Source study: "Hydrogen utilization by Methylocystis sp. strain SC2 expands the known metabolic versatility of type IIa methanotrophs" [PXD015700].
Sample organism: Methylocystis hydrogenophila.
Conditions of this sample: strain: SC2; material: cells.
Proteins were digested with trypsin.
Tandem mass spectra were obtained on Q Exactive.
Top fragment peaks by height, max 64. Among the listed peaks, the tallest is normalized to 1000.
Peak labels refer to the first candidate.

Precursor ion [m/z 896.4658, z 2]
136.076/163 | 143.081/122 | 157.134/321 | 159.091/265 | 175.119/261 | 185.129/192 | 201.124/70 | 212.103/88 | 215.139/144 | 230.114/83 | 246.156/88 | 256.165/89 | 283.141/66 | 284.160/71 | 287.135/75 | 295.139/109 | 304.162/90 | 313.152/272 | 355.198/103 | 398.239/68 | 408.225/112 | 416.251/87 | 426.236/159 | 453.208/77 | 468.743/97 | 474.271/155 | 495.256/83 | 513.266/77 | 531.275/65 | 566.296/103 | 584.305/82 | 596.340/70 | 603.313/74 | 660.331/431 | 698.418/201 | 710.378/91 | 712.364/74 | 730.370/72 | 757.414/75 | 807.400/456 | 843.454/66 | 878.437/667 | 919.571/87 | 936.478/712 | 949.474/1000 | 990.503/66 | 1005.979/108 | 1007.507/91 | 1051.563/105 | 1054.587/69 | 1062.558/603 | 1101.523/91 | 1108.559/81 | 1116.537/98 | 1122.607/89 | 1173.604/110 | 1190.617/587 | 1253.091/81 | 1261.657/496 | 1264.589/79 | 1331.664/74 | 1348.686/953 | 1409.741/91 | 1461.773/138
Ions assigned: {"175.119": "y1", "304.162": "y2", "474.271": "y4", "603.313": "y5", "660.331": "y6", "807.400": "y7", "878.437": "y8", "949.474": "y9", "1062.558": "y10", "1190.617": "y11", "1261.657": "y12", "1348.686": "y13", "1461.773": "y14", "143.081": "b2", "230.114": "b3", "531.275": "b6", "730.370": "b8", "843.454": "b9", "287.135": "y2-NH3", "1331.664": "y13-NH3", "212.103": "b3-H2O", "313.152": "b4-H2O", "426.236": "b5-H2O", "513.266": "b6-H2O", "584.305": "b7-H2O", "712.364": "b8-H2O", "157.134": "internal LA-CO", "185.129": "internal LA", "201.124": "internal LS", "215.139": "internal TL", "256.165": "internal LAA"}
Proposed peptide: AASTLSAQLAAFGEAVER (0.99)
Formula: C77H126N22O27 | Theoretical neutral mass: 1790.9163 Da | Error: +0.4 ppm | Intensity explained: 67% | Cleavages seen: 15 of 17 | Residues the ladder does not order: A15-V16